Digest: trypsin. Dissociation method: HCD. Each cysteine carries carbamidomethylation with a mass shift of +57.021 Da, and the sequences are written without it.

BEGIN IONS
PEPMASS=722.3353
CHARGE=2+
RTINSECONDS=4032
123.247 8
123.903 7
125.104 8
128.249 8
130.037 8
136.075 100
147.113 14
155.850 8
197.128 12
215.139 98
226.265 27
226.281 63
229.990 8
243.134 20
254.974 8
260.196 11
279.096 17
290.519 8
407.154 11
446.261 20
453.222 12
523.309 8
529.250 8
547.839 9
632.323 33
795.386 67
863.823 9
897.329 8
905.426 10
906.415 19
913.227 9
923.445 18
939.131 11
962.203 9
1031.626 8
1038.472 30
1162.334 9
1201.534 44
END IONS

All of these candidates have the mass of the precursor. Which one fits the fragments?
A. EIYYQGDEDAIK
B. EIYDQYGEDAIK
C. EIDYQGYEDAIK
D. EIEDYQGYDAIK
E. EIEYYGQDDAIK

The answer is EIYDQYGEDAIK, option B. Looking at matched b and y ions, we get 6 for A, 9 for B, 7 for C, 5 for D and 5 for E.

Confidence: firm, 99%
Peak annotations: 147.113 y1 +K | 260.196 y2 +I | 446.261 y4 +DA | 632.323 y6 +GE | 795.386 y7 +Y | 923.445 y8 +Q | 1038.472 y9 +D | 1201.534 y10 +Y | 243.134 b2 +EI | 905.426 y8-H2O | 906.415 y8-NH3 | 453.222 y8-H2O 2+ | 215.139 a2 | 279.096 YD internal | 407.154 YDQ internal | 136.075 Y immonium